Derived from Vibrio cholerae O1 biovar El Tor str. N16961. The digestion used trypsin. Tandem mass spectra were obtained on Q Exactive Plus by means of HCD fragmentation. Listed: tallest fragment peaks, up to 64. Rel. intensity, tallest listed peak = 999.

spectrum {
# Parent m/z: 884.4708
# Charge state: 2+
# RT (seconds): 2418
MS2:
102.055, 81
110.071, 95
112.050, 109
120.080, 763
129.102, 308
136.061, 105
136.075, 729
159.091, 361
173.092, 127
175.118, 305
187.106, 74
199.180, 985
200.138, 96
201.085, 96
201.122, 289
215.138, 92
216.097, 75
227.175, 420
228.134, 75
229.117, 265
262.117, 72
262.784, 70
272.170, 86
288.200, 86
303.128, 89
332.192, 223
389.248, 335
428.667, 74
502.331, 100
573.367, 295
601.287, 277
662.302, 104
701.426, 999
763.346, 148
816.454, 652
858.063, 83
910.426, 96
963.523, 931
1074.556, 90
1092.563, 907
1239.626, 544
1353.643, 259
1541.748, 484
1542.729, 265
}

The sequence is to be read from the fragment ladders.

A neutral mass of 1766.927 Da follows from the precursor at m/z 884.4708 with charge 2+.

Starting from water plus a proton (19.018), the y series reads from the C-terminus:
y1 175.118: +156.100 = R
y2 288.200: +113.082 = L/I
y3 389.248: +101.048 = T
y4 502.331: +113.083 = L/I
y5 573.367: +71.036 = A
y 701.426: +128.059 = maybe Q, or A + G; order not shown
y 816.454: +115.028 = D
y 963.523: +147.069 = F
y 1092.563: +129.040 = E
y 1239.626: +147.063 = F
y 1541.748: +302.122 = a gap, not read here
Last y ion to MH+: 226.19 = a gap consistent with L/I + L/I

What the steps support is {226.19}{302.122}FEFD{128.059}ALTLR; they leave the rest open. L stands for leucine or isoleucine, which have the same mass.

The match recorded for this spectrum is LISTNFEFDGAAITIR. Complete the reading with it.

LI weighs 226.168, for the gap of 226.19.
STN weighs 302.123, for the gap of 302.122.
GA weighs 128.059, for the gap of 128.059.
Peptide mass: 1766.920 Da (calculated).

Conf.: 99%
Fragment ions: immonium E at 102.055, immonium F at 120.080, y1 at 175.118, a2 at 199.180, internal IS at 201.122, internal IT at 215.138, internal TN at 216.097, b2 at 227.175, internal NF at 262.117, y2 at 288.200, internal STN at 303.128, y3 at 389.248, y4 at 502.331, y5 at 573.367, y7 at 701.426, y8 at 816.454, y9 at 963.523, y10-H2O at 1074.556, y10 at 1092.563, y11 at 1239.626, y14 at 1541.748